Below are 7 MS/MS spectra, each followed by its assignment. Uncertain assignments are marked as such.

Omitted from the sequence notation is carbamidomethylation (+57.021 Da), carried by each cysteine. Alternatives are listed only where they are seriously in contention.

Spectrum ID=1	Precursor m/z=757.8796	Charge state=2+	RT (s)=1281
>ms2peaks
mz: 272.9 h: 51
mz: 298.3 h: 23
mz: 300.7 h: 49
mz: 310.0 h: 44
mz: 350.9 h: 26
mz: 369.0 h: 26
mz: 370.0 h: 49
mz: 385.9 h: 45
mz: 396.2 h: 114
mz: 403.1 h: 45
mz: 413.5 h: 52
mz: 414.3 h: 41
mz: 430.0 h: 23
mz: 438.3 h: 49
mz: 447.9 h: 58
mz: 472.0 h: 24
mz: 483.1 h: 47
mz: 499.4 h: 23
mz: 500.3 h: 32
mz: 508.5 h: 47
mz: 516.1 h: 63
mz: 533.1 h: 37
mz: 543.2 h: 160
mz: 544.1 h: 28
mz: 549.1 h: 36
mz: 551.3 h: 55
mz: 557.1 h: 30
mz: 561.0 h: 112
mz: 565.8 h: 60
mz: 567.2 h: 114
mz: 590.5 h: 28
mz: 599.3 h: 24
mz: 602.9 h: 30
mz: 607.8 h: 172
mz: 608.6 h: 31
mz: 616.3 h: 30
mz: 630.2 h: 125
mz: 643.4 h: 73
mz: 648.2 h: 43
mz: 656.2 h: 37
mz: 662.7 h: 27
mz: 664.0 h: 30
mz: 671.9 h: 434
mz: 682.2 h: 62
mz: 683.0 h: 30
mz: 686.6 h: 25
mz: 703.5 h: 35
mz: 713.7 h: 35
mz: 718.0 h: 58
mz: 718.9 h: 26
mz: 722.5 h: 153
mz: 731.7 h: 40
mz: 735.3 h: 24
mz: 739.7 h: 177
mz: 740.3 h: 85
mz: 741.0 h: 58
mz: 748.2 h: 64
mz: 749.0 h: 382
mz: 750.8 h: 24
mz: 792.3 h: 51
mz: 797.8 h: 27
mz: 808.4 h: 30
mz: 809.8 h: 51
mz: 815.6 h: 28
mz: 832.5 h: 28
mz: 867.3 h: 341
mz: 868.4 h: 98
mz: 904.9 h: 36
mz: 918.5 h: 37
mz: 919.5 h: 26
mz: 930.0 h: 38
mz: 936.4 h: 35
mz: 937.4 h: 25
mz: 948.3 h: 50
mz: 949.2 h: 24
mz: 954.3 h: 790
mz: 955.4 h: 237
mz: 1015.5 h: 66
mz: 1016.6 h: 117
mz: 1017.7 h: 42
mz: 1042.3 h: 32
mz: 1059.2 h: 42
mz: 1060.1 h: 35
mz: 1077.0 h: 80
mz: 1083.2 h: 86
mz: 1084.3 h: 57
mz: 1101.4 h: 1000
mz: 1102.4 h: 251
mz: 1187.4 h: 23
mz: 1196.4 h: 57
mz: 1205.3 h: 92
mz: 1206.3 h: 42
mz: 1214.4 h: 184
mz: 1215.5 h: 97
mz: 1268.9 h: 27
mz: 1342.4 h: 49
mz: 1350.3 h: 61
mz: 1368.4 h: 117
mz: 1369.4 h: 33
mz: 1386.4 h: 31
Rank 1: ATGALFSGQDEKYK (confident, 99%)
PTMs: none
Monoisotopic mass: 1513.7413 Da
Mass error: +2.2 ppm
Bonds covered: 10 of 13
Residues the ladder does not order: G3-A4, G8-Q9, E11-K12
Peak identities:
a4	272.9
y2	310.0
b5-H2O	396.2
a6	533.1
b6-H2O	543.2
b6-H2O M+1	544.1
b6	561.0
y4	567.2
y10^2	607.8
b7-H2O	630.2
b7	648.2
y12^2	671.9
y5	682.2
y5 M+1	683.0
y13^2	722.5
prec-H2O^2	749.0
y6-H2O	792.3
y7	867.3
y7 M+1	868.4
b10	948.3
b10 M+1	949.2
y8	954.3
y8 M+1	955.4
y9-H2O	1083.2
y9	1101.4
y9 M+1	1102.4
b12-H2O	1187.4
y10-H2O	1196.4
b12	1205.3
b12 M+1	1206.3
y10	1214.4
y10 M+1	1215.5
b13	1368.4
b13 M+1	1369.4

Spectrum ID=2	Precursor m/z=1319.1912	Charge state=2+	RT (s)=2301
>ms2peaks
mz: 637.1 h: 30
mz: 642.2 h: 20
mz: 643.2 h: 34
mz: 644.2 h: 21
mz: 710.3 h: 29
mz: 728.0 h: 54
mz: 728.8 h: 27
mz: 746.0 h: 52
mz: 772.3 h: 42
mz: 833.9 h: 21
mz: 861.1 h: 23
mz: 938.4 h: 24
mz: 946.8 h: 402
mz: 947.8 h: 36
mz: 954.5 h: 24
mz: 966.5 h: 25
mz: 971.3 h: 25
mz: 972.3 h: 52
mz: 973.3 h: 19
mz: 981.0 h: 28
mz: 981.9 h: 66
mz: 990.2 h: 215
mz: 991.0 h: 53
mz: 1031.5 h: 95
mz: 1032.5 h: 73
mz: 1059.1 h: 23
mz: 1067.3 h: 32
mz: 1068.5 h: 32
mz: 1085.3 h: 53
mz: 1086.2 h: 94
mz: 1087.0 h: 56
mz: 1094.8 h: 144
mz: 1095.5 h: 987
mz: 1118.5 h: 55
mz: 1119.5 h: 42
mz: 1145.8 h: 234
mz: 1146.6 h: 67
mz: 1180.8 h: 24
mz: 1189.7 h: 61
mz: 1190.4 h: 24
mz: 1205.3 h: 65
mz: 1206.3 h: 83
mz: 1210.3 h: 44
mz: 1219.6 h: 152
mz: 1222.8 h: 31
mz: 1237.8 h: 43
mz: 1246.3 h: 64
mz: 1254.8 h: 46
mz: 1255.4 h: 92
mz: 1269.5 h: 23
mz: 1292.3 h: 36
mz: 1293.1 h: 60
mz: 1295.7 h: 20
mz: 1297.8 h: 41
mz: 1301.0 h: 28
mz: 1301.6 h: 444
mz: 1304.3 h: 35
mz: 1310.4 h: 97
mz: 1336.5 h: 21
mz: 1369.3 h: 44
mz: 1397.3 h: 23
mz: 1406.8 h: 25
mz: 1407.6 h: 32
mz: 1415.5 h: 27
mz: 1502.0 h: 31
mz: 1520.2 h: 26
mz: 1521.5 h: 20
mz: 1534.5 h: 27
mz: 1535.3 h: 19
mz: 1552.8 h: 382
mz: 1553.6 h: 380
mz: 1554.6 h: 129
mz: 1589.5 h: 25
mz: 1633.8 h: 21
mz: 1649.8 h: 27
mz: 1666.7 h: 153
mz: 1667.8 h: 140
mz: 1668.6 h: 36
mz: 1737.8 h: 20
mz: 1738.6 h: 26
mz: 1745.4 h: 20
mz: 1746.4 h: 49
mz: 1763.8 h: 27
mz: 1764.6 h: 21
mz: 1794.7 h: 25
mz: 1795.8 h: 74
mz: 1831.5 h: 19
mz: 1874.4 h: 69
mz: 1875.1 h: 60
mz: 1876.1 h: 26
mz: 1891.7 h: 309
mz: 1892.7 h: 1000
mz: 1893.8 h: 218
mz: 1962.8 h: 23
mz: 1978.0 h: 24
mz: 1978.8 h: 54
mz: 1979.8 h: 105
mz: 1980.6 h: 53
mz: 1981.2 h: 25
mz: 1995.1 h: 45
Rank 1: EAFTPLSPGANPSYSSPYKGALAALK (confident, 99%)
PTMs: none
Monoisotopic mass: 2636.3486 Da
Mass error: +7.3 ppm
Bonds covered: 13 of 25
Residues the ladder does not order: E1-A2, P5-L6, P12-S13, Y14-S15, P17-K19, G20-K26
Peak identities:
y7	643.2
y19^2	946.8
b10	971.3
y20^2	990.2
y10	1031.5
y10 M+1	1032.5
b11-H2O	1067.3
b11-NH3	1068.5
y22-H2O^2	1086.2
y22^2	1095.5
y11	1118.5
y11 M+1	1119.5
y23^2	1145.8
y24^2	1219.6
b13	1269.5
prec-H2O^2	1310.4
b14-NH3	1415.5
y15	1552.8
y15 M+1	1553.6
b16-NH3	1589.5
y16-NH3	1649.8
y16	1666.7
y16 M+1	1667.8
y17	1737.8
y17 M+1	1738.6
y18	1794.7
y19	1891.7
y20	1978.8

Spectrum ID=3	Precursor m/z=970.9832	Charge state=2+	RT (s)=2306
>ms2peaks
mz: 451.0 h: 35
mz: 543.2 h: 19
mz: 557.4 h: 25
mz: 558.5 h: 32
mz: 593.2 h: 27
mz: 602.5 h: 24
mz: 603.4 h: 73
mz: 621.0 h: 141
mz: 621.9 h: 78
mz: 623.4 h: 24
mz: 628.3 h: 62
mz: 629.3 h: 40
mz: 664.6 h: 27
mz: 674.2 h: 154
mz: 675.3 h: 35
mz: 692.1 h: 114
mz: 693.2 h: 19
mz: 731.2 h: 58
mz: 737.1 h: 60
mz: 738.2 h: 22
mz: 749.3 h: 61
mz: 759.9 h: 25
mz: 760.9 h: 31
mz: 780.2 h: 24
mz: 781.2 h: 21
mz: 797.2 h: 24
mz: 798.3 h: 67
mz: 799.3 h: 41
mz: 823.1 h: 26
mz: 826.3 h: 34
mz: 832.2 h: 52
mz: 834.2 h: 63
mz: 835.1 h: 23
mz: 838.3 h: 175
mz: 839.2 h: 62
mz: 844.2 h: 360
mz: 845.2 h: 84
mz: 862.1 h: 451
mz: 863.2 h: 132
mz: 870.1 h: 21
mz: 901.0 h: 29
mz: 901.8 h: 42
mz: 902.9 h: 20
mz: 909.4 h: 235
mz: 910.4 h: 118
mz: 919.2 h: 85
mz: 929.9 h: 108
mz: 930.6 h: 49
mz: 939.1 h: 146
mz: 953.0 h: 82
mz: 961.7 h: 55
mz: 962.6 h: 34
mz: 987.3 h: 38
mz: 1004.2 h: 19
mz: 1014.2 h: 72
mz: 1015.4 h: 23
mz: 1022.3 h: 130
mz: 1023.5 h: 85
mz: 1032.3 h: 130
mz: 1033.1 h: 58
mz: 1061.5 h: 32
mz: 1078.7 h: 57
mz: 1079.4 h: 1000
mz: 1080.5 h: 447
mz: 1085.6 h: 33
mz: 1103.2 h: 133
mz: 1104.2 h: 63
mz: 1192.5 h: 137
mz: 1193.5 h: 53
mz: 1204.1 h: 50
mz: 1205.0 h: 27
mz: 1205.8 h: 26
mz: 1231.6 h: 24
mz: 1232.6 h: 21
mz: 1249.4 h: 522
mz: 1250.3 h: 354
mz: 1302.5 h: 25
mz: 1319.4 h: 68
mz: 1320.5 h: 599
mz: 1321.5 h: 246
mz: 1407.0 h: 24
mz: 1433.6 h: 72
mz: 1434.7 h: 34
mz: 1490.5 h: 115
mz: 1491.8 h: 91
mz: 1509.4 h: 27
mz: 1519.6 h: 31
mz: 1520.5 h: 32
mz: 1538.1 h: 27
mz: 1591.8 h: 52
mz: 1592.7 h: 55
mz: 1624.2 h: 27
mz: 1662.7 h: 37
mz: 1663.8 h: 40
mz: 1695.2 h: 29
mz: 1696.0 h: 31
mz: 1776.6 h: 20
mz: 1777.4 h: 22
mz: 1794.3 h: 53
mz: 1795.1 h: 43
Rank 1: MM[+15.9949]ATGIAGIGLATDSMSAVK (possible, 50%) / M[+15.9949]MATGIAGIGLATDSMSAVK (possible, 50%)
Peak identities (first sequence):
b4	451.0
a6	593.2
b6	621.0
b7-H2O	674.2
b7-H2O M+1	675.3
b7	692.1
b7 M+1	693.2
b8-H2O	731.2
y7	737.1
y7 M+1	738.2
b8	749.3
a9	834.2
y8	838.3
y8 M+1	839.2
b9-H2O	844.2
b9-H2O M+1	845.2
b9	862.1
b9 M+1	863.2
y9	909.4
y9 M+1	910.4
b10	919.2
b11-H2O	1014.2
b11-H2O M+1	1015.4
y10	1022.3
b11	1032.3
b11 M+1	1033.1
y11	1079.4
y11 M+1	1080.5
b12	1103.2
b12 M+1	1104.2
y12	1192.5
y12 M+1	1193.5
y13	1249.4
y13 M+1	1250.3
y14-H2O	1302.5
b14	1319.4
y14	1320.5
y14 M+1	1321.5
y15	1433.6
y15 M+1	1434.7
y16	1490.5
y18	1662.7
y18 M+1	1663.8
b19-H2O	1776.6

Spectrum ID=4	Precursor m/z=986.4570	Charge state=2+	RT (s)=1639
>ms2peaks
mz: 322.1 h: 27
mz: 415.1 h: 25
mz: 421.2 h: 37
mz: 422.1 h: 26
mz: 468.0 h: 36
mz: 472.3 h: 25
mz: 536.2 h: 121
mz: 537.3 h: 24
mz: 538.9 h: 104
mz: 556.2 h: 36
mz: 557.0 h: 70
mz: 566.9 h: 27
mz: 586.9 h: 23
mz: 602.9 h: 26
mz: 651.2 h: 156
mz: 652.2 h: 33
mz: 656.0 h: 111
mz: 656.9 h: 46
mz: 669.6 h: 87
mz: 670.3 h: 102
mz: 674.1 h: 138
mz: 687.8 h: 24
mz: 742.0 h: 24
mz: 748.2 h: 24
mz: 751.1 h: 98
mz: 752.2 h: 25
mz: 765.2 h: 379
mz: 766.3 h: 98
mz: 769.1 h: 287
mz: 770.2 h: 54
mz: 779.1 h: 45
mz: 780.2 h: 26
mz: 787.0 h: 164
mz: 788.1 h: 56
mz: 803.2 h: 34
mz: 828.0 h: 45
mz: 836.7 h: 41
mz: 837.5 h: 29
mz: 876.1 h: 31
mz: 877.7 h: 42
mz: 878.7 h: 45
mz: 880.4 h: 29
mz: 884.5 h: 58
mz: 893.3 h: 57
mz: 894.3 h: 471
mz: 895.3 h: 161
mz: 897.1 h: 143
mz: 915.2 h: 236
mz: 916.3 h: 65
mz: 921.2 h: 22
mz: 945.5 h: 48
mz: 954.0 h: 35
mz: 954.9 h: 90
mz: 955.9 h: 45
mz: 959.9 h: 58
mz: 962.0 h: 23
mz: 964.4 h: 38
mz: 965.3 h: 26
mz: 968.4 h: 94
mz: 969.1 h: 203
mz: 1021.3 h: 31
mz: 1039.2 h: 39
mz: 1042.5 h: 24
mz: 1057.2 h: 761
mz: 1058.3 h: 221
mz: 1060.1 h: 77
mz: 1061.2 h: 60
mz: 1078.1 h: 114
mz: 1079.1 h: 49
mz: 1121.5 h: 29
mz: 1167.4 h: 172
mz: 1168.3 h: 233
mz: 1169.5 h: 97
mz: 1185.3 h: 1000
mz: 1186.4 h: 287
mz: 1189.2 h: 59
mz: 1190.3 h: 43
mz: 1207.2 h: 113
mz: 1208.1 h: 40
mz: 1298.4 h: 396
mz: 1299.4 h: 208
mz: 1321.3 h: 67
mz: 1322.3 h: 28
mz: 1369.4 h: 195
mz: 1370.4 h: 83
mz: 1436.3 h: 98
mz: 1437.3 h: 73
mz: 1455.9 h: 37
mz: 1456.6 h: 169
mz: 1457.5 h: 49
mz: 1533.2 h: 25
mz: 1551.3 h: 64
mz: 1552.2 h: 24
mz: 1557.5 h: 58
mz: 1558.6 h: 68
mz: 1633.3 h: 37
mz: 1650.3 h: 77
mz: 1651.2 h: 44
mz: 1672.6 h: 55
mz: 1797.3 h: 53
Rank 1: VSIDTSAIQYENDDVM[+15.9949]R (confident, 99%)
PTMs: oxidation on M16
Monoisotopic mass: 1970.8891 Da
Mass error: +5.2 ppm
Bonds covered: 14 of 16
Residues the ladder does not order: V1-S2, M16-R17
Peak identities:
y2	322.1
b4	415.1
y3	421.2
y4	536.2
y4 M+1	537.3
y5	651.2
y5 M+1	652.2
b7-H2O	656.0
b7-H2O M+1	656.9
b7	674.1
y6	765.2
y6 M+1	766.3
b8-H2O	769.1
b8-H2O M+1	770.2
y13^2	779.1
b8	787.0
b8 M+1	788.1
y14^2	836.7
y7-H2O	876.1
y15^2	893.3
y7	894.3
y7 M+1	895.3
b9-H2O	897.1
b9	915.2
b9 M+1	916.3
y8-H2O	1039.2
y8	1057.2
y8 M+1	1058.3
b10	1078.1
b10 M+1	1079.1
y9-H2O	1167.4
y9-NH3	1168.3
y9	1185.3
y9 M+1	1186.4
b11	1207.2
b11 M+1	1208.1
y10	1298.4
y10 M+1	1299.4
b12	1321.3
b12 M+1	1322.3
y11	1369.4
y11 M+1	1370.4
b13	1436.3
b13 M+1	1437.3
y12	1456.6
y12 M+1	1457.5
y13	1557.5
y13 M+1	1558.6
y14	1672.6

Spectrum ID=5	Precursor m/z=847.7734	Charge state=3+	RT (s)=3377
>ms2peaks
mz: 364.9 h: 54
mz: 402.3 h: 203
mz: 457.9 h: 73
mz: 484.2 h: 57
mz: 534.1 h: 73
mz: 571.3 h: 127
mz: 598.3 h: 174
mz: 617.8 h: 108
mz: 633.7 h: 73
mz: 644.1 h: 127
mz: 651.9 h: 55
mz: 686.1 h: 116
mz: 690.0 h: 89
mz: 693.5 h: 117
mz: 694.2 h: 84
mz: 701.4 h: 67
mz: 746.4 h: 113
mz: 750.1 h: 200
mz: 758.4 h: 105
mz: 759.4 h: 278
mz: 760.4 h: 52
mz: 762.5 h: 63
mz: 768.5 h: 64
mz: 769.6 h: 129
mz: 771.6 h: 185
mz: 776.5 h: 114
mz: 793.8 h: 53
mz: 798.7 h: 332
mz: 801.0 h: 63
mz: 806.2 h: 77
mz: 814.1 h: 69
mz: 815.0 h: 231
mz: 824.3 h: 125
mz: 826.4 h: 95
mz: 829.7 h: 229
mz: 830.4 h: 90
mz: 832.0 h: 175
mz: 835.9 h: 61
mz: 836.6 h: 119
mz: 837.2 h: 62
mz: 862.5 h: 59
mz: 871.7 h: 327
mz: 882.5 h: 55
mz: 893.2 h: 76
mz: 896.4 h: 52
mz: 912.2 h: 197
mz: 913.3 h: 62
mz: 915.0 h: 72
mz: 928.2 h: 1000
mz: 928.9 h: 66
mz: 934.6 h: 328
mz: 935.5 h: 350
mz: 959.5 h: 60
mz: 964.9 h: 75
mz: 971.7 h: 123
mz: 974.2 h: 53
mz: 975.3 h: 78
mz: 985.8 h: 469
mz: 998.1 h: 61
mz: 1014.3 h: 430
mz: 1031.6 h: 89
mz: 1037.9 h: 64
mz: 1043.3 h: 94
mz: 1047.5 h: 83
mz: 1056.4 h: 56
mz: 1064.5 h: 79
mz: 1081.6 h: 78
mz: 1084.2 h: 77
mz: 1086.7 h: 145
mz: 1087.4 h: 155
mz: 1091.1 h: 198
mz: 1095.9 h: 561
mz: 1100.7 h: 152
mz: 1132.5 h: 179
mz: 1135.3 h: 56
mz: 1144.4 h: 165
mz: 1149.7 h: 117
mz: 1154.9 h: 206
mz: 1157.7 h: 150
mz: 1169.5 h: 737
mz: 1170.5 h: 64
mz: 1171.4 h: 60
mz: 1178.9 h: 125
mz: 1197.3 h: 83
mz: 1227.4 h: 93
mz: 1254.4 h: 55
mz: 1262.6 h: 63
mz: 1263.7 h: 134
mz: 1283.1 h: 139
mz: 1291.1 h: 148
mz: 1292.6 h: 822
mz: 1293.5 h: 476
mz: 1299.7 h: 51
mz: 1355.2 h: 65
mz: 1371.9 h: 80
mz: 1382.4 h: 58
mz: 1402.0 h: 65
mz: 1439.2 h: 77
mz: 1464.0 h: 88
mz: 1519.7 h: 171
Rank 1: ALGKESDVQIENLTMLLDGYFGK (confident, 99%)
PTMs: none
Monoisotopic mass: 2540.2832 Da
Mass error: +5.9 ppm
Bonds covered: 11 of 22
Residues the ladder does not order: G3-K4, E5-L13, G22-K23
Peak identities:
y5	571.3
y6	686.1
b14^2	750.1
y22^3	824.3
y15^2 or b16^2	871.7
y8	912.2
y8 M+1	913.3
b9 or b17^2	928.2
b18^2	985.8
b19^2	1014.3
y9	1043.3
y19^2	1086.7
b20^2	1095.9
y10	1144.4
b21^2	1169.5
y21^2	1178.9

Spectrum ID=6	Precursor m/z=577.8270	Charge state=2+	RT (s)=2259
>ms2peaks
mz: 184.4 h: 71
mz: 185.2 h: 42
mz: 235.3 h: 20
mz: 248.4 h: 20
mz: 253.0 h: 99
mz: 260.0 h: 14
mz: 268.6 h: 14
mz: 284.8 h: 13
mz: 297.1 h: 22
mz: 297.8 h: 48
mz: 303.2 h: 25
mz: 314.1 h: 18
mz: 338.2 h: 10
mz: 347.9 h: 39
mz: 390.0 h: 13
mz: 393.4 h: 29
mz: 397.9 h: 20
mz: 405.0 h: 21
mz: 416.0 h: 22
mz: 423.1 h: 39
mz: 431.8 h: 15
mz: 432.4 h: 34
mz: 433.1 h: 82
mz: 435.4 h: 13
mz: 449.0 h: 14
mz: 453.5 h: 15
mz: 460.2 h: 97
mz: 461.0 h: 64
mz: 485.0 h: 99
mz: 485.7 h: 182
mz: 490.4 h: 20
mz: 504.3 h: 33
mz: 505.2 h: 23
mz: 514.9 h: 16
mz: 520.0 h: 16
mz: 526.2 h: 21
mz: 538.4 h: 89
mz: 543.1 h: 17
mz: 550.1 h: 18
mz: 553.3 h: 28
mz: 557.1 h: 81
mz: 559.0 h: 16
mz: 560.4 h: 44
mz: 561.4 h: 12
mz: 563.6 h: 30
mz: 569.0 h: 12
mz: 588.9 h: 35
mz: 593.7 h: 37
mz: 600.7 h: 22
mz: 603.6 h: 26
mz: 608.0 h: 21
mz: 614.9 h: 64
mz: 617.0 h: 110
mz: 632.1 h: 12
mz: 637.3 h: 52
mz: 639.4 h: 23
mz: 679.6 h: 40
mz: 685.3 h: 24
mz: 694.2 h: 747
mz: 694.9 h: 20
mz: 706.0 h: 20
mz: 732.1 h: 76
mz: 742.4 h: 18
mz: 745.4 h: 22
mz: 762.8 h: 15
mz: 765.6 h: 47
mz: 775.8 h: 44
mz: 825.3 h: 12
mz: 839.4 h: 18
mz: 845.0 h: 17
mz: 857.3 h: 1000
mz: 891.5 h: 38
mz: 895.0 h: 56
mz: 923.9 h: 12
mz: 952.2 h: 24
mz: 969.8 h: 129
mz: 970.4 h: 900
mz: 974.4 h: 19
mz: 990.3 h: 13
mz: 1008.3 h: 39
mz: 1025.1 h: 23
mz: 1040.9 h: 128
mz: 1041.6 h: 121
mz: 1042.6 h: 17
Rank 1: IALYGVDYLK (confident, 99%)
PTMs: none
Monoisotopic mass: 1153.6383 Da
Mass error: +1.0 ppm
Bonds covered: 8 of 9
Residues the ladder does not order: Y8-L9
Peak identities:
y3-H2O	405.0
y3	423.1
a4	433.1
y8^2	485.7
y4	538.4
b6	617.0
y5	637.3
y6	694.2
y7	857.3
y8	970.4
b9	1008.3
y9	1041.6
y9 M+1	1042.6

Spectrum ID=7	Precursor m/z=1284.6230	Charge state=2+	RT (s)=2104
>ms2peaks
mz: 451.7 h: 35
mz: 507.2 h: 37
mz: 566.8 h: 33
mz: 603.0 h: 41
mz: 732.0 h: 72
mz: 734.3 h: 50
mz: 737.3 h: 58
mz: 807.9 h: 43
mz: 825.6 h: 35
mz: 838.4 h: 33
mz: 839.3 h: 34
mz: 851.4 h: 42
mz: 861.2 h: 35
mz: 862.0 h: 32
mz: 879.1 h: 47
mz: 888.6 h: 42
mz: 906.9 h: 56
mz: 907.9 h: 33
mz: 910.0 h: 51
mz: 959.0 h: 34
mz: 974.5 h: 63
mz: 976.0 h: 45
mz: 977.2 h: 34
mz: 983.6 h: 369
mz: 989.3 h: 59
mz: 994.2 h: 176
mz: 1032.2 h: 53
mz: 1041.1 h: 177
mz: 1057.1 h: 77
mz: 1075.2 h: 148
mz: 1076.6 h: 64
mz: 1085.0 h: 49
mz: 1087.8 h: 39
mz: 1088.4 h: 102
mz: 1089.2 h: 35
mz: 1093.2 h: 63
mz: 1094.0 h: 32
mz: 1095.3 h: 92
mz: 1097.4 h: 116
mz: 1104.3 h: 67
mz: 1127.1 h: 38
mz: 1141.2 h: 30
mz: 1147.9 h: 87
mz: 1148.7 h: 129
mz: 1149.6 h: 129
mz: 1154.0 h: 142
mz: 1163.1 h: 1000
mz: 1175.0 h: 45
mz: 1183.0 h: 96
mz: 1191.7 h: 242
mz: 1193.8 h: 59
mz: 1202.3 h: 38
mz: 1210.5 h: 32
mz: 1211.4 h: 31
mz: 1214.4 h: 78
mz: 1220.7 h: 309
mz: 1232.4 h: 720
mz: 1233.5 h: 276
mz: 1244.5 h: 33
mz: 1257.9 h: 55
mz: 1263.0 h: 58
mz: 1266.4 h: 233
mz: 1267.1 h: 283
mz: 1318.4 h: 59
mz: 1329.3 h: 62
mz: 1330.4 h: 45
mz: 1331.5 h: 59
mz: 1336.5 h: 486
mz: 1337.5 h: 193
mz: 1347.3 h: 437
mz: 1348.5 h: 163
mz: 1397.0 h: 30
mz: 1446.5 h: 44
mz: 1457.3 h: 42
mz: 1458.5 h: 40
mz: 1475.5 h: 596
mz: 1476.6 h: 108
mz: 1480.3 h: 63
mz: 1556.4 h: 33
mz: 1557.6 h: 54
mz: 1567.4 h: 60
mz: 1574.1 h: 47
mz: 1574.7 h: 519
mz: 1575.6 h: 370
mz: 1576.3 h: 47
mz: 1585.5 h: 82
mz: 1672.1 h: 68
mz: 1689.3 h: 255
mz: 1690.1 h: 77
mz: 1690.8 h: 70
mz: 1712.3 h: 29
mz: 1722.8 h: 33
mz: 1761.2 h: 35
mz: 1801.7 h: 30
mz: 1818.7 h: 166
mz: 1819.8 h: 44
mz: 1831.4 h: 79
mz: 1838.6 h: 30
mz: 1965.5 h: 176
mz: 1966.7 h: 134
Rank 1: SVSTIDFEDVKDGSSYTWAVHPK (confident, 99%)
PTMs: none
Monoisotopic mass: 2567.2180 Da
Mass error: +5.2 ppm
Bonds covered: 16 of 22
Residues the ladder does not order: S1-V2, G13-S14, W18-H21, P22-K23
Peak identities:
b6	603.0
y6	737.3
y7	838.4
b8-H2O	861.2
b8	879.1
y17^2	983.6
b9	994.2
y18^2	1041.1
b10-H2O	1075.2
y9	1088.4
b10	1093.2
b10 M+1	1094.0
y19^2	1097.4
y20^2	1147.9
b21^2	1163.1
y21^2	1191.7
y11-H2O	1214.4
y11	1232.4
y11 M+1	1233.5
b12-H2O	1318.4
y12-H2O	1329.3
b12	1336.5
b12 M+1	1337.5
y12	1347.3
y12 M+1	1348.5
y13	1475.5
y13 M+1	1476.6
y14-NH3	1557.6
b15	1567.4
y14	1574.7
y14 M+1	1575.6
y16-NH3	1801.7
y16	1818.7
y16 M+1	1819.8

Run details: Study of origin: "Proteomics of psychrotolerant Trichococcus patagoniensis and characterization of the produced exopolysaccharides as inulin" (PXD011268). This sample is of Trichococcus patagoniensis origin. The proteins were cleaved with trypsin. Setup: LTQ Orbitrap, CID. Expect fragment mass errors of up to 0.5 m/z.